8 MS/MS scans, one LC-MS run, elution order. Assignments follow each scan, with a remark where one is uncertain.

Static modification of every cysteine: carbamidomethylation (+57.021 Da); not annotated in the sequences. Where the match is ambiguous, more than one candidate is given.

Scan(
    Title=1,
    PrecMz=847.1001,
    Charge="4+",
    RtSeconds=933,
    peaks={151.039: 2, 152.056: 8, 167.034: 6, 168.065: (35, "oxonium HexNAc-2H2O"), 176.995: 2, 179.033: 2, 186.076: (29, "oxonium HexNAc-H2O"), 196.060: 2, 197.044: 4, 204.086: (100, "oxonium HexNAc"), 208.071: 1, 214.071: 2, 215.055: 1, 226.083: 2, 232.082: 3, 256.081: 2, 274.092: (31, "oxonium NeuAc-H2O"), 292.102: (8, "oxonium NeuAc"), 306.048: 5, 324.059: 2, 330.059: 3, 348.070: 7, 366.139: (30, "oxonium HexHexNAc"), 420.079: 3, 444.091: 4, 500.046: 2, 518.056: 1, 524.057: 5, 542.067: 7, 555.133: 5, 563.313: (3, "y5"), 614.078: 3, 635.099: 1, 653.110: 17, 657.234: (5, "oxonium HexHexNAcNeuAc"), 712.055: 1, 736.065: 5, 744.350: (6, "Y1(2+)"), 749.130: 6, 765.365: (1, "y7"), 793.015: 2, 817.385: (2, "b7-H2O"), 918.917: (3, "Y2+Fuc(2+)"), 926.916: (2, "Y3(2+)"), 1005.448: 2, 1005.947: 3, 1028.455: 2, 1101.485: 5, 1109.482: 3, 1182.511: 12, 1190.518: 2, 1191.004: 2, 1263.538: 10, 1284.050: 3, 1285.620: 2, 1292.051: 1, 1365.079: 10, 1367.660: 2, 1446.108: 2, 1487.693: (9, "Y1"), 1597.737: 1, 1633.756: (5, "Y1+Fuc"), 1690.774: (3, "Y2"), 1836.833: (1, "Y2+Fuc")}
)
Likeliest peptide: YKN(+2100.76)NSDISSTR
Certainty: 90%
Elemental formula: C133H217N23O78
Bonds covered: 2 of 10

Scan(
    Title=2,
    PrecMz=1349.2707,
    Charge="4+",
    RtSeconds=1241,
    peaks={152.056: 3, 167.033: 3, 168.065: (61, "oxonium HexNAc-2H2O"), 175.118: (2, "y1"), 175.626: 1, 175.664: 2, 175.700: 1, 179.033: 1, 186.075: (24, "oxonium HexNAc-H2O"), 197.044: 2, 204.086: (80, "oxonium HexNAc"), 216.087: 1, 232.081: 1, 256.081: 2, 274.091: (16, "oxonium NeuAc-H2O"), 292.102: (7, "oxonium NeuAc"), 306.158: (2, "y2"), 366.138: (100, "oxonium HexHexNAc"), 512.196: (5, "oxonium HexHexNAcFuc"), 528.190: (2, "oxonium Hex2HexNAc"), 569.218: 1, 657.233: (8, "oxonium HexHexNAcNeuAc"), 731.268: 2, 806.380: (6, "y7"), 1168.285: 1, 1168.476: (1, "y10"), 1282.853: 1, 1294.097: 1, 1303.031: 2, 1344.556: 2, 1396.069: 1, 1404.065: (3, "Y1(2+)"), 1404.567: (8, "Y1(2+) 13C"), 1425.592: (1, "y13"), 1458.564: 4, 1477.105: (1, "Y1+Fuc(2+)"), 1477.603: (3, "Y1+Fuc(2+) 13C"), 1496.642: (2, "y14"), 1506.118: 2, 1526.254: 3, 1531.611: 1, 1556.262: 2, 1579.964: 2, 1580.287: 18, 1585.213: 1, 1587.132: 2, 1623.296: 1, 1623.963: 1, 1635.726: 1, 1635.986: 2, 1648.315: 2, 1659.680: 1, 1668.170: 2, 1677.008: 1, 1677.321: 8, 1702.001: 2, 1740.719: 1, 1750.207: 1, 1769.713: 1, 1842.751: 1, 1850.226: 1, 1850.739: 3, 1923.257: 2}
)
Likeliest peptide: HSN(+2790.00)CTHQQDAGVTCSDGSNLEMR
Certainty: 90%
Elemental formula: C206H333N43O118S3
Bonds covered: 6 of 22

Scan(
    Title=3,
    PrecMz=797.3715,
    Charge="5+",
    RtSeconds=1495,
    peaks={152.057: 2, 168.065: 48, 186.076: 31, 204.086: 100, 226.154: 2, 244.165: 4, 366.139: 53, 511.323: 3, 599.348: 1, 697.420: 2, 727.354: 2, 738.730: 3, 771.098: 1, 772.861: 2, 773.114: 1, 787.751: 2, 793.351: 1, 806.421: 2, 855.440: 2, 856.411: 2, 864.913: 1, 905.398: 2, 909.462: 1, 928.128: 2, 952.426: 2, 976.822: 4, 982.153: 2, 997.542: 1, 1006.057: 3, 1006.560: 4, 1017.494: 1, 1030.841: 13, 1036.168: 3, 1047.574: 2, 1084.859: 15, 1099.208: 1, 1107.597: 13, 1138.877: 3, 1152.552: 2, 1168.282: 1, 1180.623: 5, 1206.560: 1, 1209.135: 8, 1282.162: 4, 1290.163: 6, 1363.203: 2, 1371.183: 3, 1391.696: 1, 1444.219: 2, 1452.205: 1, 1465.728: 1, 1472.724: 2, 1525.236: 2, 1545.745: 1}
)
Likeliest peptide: none found

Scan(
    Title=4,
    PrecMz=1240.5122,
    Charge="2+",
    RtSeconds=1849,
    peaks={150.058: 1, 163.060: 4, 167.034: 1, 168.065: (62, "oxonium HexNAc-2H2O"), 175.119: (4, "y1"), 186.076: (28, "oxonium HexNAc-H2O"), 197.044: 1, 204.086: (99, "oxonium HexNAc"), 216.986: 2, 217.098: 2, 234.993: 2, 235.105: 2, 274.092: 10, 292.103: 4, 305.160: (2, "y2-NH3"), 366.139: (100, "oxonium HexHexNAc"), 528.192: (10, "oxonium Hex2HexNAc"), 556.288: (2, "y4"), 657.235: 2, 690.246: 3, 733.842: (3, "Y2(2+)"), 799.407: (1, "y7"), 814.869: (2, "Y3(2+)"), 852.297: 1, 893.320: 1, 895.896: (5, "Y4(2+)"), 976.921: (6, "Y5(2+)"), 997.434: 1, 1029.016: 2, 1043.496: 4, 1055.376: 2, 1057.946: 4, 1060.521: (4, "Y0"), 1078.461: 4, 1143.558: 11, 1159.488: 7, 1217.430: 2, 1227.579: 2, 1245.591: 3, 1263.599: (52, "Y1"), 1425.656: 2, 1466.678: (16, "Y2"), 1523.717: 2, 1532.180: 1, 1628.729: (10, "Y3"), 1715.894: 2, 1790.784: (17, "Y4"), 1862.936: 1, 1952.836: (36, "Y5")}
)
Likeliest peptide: FNGSVSFFR plus an N-glycan near 1419 Da; its composition is open
Certainty: 90%

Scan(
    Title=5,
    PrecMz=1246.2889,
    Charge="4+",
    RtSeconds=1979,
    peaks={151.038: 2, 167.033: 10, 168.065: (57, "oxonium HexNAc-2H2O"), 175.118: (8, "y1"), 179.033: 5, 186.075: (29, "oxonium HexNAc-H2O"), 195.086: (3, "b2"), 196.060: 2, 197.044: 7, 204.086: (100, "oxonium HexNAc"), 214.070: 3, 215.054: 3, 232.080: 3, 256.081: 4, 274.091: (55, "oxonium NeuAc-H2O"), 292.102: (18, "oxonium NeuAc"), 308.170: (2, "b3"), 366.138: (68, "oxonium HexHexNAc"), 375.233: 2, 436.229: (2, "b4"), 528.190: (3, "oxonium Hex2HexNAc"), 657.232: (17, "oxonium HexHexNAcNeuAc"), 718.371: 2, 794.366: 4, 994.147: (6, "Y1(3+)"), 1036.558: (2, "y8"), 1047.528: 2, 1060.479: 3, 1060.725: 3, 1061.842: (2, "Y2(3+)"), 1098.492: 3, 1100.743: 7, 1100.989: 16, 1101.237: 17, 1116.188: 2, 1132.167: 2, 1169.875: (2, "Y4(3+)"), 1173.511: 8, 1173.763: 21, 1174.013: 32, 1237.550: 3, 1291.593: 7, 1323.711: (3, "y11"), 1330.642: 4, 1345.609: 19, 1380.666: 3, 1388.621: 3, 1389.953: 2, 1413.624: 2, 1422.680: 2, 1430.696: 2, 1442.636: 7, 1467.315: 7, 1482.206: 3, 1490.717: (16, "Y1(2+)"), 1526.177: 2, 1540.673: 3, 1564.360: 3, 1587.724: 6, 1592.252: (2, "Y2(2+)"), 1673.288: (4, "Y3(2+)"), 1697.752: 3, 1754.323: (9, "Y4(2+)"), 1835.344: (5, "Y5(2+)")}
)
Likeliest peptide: HGIQYFNN(+2204.77)NTQHSSLFMLNEVKR
Certainty: 90%
Elemental formula: C206H321N43O97S
Bonds covered: 6 of 22

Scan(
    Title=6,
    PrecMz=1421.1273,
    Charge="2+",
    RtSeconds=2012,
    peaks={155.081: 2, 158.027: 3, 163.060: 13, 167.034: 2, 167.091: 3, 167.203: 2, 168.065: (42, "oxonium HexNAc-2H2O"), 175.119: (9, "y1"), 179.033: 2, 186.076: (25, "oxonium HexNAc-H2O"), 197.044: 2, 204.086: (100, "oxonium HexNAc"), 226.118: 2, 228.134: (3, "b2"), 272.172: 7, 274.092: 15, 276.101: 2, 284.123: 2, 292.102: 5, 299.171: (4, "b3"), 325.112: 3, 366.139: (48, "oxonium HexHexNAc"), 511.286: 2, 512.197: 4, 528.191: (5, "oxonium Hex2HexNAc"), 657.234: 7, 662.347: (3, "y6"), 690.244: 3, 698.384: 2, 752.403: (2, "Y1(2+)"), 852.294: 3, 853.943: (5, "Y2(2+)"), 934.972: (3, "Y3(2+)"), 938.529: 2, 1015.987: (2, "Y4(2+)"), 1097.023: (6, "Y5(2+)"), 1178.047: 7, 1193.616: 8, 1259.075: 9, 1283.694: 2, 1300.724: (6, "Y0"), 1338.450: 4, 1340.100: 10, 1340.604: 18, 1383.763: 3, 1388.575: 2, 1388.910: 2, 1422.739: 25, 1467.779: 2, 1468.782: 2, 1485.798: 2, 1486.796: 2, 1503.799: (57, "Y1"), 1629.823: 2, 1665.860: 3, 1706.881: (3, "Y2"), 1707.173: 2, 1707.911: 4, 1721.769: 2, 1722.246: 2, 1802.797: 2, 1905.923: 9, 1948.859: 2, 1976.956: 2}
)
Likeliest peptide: LNAINITSALDR with an N-glycan of about 1541 Da, composition not settled
Certainty: 90%

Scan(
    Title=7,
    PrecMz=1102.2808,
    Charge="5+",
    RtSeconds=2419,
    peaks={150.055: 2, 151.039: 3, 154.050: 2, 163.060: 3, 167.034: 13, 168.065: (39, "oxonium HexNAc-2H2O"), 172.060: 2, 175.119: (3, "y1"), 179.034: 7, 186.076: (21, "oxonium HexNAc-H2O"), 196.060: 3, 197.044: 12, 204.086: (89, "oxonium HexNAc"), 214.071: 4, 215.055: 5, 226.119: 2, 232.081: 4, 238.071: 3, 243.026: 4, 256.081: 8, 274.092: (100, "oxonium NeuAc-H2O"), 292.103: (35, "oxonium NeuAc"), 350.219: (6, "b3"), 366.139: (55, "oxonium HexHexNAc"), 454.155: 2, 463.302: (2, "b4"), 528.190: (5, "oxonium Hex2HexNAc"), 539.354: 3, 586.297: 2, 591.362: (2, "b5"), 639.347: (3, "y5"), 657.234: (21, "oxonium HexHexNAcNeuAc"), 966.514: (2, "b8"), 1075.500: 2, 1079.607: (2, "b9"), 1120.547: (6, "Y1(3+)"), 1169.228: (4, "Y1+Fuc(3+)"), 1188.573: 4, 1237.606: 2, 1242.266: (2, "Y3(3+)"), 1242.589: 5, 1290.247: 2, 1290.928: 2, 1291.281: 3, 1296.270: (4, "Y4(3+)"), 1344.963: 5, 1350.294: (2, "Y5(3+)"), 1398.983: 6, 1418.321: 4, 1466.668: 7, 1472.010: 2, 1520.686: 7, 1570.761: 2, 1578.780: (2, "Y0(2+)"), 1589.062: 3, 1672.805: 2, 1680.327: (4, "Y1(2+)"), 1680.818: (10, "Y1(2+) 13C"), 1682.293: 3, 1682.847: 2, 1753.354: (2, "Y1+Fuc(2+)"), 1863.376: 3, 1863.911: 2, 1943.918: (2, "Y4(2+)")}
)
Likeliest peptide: VIHLQFNNIASITDDTFCKAN(+2350.83)DTSYIR
Certainty: 90%
Elemental formula: C228H360N44O110S
Bonds covered: 7 of 26

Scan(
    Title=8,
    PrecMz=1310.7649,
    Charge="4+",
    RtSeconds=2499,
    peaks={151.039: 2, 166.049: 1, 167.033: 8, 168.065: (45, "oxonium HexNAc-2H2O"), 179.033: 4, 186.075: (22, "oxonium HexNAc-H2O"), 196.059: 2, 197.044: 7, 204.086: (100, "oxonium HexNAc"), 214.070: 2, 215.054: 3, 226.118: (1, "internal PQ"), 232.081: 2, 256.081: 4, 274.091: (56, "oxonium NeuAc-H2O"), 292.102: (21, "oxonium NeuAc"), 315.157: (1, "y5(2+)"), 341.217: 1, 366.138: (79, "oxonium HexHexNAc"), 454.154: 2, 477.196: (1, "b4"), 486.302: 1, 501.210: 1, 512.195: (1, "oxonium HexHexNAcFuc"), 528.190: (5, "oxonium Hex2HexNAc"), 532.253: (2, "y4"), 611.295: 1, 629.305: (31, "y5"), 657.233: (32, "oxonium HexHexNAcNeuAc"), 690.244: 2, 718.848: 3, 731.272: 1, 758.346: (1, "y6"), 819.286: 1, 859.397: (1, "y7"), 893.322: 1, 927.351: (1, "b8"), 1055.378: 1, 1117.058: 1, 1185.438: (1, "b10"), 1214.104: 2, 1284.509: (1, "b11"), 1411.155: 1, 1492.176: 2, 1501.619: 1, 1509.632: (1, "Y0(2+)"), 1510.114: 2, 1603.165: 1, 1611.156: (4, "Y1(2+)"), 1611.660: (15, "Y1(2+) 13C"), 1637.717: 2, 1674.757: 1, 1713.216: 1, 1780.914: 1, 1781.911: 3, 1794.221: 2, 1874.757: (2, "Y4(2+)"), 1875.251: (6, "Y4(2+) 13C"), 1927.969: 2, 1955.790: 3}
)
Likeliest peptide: SPYEMFGDEEVMCLNGN(+2221.79)WTEPPQCK
Certainty: 90%
Elemental formula: C214H327N37O106S4
Bonds covered: 8 of 24

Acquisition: Enzyme used for proteolysis: trypsin. Ions fragmented via HCD.